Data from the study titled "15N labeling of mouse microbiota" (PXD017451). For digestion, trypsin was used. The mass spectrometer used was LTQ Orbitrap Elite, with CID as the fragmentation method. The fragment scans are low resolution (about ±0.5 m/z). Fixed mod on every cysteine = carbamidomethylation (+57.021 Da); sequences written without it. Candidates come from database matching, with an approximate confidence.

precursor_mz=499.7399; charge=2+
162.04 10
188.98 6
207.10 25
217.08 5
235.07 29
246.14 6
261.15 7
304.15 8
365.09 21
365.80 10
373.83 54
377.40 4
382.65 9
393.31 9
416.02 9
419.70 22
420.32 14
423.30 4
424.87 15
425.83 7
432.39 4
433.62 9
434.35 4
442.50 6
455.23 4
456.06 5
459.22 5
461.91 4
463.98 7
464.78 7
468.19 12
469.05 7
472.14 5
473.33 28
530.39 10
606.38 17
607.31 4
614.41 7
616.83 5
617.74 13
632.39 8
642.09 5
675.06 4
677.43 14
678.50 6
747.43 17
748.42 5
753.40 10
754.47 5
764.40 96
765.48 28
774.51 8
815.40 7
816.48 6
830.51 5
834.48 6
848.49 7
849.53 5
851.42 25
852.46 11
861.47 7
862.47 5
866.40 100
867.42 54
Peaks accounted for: 246.14 y2+ +LN | 393.31 y3+ +F | 530.39 y4+ +H | 677.43 y5+ +F | 764.40 y6+ +S | 382.65 y6++ | 851.42 y7+ +S | 235.07 b2+ +FS | 606.38 b5+ +SFH | 753.40 b6+ +F | 866.40 b7+ +L | 747.43 y6-NH3+ | 373.83 y6-H2O++ | 834.48 y7-NH3+ | 217.08 b2-H2O+ | 304.15 b3-H2O+ | 848.49 b7-H2O+ | 207.10 a2+ | 607.31 b5+ iso1 | 678.50 y5+ iso1 | 748.42 y6-NH3+ iso1 | 754.47 b6+ iso1 | 765.48 y6+ iso1 | 849.53 b7-H2O+ iso1 | 852.46 y7+ iso1 | 867.42 b7+ iso1
Top hit: FSSFHFLN (secure, 99%)
Modified residues: none; Elemental formula: C49H63N11O12; Calculated mass: 997.4658 Da; Error: -0.5 ppm; Matched intensity: 64%; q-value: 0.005; Precursor neutral mass: 997.465 Da; Order taken from the database: none